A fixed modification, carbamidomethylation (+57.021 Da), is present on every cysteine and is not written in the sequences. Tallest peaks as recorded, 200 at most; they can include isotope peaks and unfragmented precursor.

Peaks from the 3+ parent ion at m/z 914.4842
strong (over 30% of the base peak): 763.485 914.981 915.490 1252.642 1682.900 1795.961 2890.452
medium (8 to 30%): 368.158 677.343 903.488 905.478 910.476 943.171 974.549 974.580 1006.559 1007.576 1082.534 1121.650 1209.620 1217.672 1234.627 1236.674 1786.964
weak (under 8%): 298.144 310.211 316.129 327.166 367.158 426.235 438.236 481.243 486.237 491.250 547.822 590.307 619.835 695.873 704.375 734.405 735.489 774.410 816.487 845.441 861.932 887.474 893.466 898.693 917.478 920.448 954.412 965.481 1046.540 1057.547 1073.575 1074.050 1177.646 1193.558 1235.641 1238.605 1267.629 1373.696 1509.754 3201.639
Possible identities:
1. ILQLSHSLNPEASVGLYELSVETNK: probable
Calculated mass: 2740.4283 Da
Mass error: +0.9 ppm
Bonds covered: 8 of 24
Protein: Alpha-2-macroglobulin-like protein 1 isoform X1 (a2m2b, A0A8N7T6S1)
Protein positions: 181-205
Taxon: Danio rerio
Peak annotations:
491.250  y4
590.307  y5
677.343  y6
695.873  b13^2
903.488  b17-NH3^2
1006.559  b9
1082.534  y9
1234.627  y11-H2O
1235.641  y11-H2O isotope
1252.642  y11
1373.696  b13-NH3
1509.754  y14

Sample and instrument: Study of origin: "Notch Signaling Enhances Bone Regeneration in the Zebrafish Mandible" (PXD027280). This one is from Danio rerio. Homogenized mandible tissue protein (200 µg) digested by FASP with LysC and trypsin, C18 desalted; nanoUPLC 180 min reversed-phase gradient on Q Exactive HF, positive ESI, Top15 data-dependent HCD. The sample: material: regenerating mandible tissue. Protein cleavage by trypsin. The mass spectrometer used for acquisition was Q Exactive HF. Where isotope peaks gave a fragment's charge, it was converted to its singly charged m/z.